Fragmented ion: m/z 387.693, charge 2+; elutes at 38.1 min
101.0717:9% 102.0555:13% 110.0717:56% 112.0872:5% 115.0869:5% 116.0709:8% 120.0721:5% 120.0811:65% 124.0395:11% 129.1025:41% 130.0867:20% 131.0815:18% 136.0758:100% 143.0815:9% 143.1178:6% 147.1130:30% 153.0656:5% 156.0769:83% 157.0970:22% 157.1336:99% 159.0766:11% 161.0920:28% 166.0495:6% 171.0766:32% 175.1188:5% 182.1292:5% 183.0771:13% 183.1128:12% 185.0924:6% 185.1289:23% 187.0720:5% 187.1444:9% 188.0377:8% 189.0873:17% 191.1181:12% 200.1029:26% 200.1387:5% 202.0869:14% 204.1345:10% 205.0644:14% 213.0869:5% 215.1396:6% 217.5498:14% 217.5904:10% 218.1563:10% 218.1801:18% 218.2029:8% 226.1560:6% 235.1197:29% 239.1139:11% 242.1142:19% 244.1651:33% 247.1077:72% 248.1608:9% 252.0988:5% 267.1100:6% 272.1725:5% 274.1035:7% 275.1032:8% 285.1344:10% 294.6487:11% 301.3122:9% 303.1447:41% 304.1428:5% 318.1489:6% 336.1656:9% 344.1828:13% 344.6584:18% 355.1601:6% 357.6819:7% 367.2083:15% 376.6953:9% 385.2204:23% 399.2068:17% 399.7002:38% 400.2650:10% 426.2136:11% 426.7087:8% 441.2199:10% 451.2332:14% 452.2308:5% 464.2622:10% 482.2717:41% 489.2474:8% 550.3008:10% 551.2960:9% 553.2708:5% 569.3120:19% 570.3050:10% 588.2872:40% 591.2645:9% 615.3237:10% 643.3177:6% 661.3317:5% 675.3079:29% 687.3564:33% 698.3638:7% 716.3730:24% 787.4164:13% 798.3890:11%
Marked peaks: 156.0769 = y1 +H, 303.1447 = y2 +F, 489.2474 = y4 +SV, 675.3079 = y6 +GE, 157.0970 = b2 +VG, 285.1344 = y2-H2O, 355.1601 = b4-H2O, 129.1025 = a2, 274.1035 = internal-GES, 102.0555 = immonium E, 110.0717 = immonium H, 120.0811 = immonium F
Best match: VGESVFH
Reliability: moderate
Next best: none found
Neutral mass: 773.371 Da

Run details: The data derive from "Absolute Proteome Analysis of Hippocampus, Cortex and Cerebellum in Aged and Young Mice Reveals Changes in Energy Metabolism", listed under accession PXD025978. The sample was sourced from Mus musculus. Sample conditions: strain: C57BL/10J; extract: SDS lysate, MED FASP LysC and trypsin digest. Digest: trypsin. MS instrument: Q Exactive HF | fragmentation: HCD.